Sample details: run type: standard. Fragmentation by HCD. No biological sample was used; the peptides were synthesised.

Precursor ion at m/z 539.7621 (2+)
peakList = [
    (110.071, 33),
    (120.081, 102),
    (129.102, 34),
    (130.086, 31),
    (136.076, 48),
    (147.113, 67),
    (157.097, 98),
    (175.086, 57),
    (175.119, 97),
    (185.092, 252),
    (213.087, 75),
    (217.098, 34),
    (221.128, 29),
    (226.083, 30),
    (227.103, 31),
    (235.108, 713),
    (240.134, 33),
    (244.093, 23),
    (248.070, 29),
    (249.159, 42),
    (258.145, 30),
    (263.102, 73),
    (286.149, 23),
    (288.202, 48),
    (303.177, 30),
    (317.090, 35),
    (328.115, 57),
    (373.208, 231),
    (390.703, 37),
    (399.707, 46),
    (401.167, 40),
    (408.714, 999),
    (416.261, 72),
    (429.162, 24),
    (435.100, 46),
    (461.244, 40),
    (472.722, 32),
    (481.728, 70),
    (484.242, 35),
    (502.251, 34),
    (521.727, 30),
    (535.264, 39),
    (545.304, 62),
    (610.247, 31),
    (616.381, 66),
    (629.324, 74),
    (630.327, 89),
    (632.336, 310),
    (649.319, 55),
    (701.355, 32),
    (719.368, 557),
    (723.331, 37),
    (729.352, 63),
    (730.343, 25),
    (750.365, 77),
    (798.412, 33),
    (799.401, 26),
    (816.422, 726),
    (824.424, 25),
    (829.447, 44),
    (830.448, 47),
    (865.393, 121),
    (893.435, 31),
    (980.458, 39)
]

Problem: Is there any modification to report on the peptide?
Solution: No.

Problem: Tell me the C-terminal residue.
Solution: Arginine, written R.

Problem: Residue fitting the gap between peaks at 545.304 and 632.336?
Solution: Delta = 87.032; match: serine (S) (residue mass 87.032).

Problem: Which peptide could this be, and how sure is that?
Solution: DFPSSEIQR
Confidence in the match: 0.99
Competing matches: nothing close

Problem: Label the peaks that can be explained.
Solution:
* 175.119 = y1 +R
* 303.177 = y2 +Q
* 416.261 = y3 +I
* 545.304 = y4 +E
* 632.336 = y5 +S
* 719.368 = y6 +S
* 816.422 = y7 +P
* 408.714 = y7^2+
* 263.102 = b2 +DF
* 286.149 = y2-17
* 701.355 = y6-18
* 798.412 = y7-18
* 799.401 = y7-17
* 399.707 = y7-18^2+
* 235.108 = a2
* 157.097 = internal PS-28
* 185.092 = internal PS
* 401.167 = internal PSSE
* 120.081 = imm. F

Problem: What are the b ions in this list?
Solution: b2.